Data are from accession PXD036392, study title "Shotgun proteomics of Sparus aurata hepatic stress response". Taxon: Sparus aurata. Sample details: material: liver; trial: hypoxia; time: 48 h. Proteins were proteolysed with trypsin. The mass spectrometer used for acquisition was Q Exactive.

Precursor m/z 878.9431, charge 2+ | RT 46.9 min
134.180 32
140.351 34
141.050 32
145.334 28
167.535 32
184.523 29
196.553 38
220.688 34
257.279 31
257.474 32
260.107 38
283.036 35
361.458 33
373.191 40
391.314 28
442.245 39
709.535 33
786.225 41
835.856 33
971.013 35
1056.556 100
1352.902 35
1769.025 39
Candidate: VC[Carbamidomethyl]LVNDPRPQNPYGK (0.60)
Measured neutral mass: 1755.872 Da
Peak labels: 260.107: b(2); 373.191: b(3); 1056.556: y(9)